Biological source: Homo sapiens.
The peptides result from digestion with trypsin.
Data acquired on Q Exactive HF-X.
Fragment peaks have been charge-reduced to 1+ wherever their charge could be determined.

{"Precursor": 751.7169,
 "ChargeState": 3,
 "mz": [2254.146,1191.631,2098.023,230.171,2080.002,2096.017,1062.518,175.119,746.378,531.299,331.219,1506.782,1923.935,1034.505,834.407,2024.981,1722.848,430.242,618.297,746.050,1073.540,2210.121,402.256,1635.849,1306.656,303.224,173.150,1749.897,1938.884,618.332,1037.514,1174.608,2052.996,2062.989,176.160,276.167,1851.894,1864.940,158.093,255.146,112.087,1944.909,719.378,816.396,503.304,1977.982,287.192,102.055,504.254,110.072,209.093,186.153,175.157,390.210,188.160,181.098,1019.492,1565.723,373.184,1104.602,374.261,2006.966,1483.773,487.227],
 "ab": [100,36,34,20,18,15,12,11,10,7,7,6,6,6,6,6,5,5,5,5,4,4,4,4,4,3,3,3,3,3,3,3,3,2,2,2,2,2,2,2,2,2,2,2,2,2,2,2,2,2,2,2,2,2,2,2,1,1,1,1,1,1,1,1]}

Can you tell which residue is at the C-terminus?
R, arginine.

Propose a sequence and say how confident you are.
* [TMT6plex]-TAESESLDSK[TMT6plex]ENNNTR, 99%

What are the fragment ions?
175.119  y1
276.167  y2
390.210  y3
504.254  y4
618.297  y5
1104.602  y7
1191.631  y8
1306.656  y9
1722.848  y13
1851.894  y14
331.219  b1
402.256  b2
531.299  b3
618.332  b4
834.407  b6
1062.518  b8
1635.849  b11
1749.897  b12
1977.982  b14
158.093  y1-NH3
373.184  y3-NH3
487.227  y4-NH3
1174.608  y8-NH3
816.396  b6-H2O
303.224  a1
374.261  a2
503.304  a3
746.050  p-NH3^3
102.055  immonium E
112.087  immonium R-NH3
230.171  cleaved tag
746.378  p-NH3^3 M+1

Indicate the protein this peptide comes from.
Poly(ADP-ribose) glycohydrolase (PARG, Q86W56), residues 90 to 105.

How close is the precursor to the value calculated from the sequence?
Theoretical m/z = 751.7168, thus error = +0.1 ppm.